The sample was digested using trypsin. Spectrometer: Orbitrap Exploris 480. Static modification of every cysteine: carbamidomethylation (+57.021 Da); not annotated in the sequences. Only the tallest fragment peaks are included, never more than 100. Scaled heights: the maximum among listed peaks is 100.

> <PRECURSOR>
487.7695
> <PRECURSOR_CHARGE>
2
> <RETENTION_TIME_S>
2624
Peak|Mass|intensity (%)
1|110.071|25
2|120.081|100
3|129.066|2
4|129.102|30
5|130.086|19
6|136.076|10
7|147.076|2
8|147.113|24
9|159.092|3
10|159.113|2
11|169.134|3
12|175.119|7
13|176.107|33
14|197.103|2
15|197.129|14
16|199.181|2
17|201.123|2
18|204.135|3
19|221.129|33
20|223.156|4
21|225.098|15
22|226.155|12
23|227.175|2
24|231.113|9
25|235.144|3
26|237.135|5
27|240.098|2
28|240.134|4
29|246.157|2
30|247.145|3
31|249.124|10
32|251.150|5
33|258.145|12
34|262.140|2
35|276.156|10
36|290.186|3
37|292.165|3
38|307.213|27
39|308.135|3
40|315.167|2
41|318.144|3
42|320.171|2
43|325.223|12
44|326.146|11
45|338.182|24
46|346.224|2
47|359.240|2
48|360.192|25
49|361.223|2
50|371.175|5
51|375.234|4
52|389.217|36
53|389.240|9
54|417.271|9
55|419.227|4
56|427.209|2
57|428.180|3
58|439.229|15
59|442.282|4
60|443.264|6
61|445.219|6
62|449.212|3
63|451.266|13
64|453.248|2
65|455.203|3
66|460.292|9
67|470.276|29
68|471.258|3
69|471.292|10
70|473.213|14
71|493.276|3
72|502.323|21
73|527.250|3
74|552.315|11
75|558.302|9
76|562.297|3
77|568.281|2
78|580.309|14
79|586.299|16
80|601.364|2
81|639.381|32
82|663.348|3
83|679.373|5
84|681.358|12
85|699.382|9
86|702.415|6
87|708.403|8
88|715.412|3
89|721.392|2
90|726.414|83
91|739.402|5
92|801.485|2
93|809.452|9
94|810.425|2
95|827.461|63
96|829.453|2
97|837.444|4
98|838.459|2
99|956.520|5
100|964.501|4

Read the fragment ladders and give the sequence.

The neutral mass of the precursor (m/z 487.7695, 2+) is 973.524 Da.

Series: y; read from: C-terminus; start: water plus a proton (19.018):
y1 147.113: +128.095 = K
y2 276.156: +129.043 = E
y3 389.240: +113.084 = L/I
y4 502.323: +113.083 = L/I
y5 639.381: +137.058 = H
y6 726.414: +87.033 = S
y7 827.461: +101.047 = T
From the end of the y ladder to the whole peptide (MH+): 147.07 = F

b series | from N-terminus | start H+ (1.007):
b2 249.124: +248.117 = a gap that may be F + T (this step gives no order)
b4 473.213: +224.089 = a gap that may be H + S (this step gives no order)
b5 586.299: +113.086 = L/I
b6 699.382: +113.083 = L/I
Subtract the last b ion from the whole peptide (MH+, less water): 257.14 = a gap that may be E + K, or R + T (this step gives no order)

Match = FTSHILEK, mass (calc.) = 973.523 Da. These steps cannot tell L from I.

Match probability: 0.99
Ion assignments: 147.11 y1, 276.16 y2, 389.24 y3, 502.32 y4, 639.38 y5, 726.41 y6, 827.46 y7, 249.12 b2, 473.21 b4, 586.30 b5, 699.38 b6, 129.10 y1-H2O, 130.09 y1-NH3, 258.15 y2-H2O, 708.40 y6-H2O, 809.45 y7-H2O, 231.11 b2-H2O, 318.14 b3-H2O, 455.20 b4-H2O, 221.13 a2, 445.22 a4, 558.30 a5, 197.10 int SH-CO, 199.18 int IL-CO, 223.16 int HI-CO, 225.10 int SH, 227.18 int IL, 251.15 int HI, 308.14 int TSH-H2O, 320.17 int SHI-H2O, 326.15 int TSH, 338.18 int SHI, 439.23 int TSHI, 451.27 int SHIL, 493.28 int HILE, 110.07 immonium H, 120.08 immonium F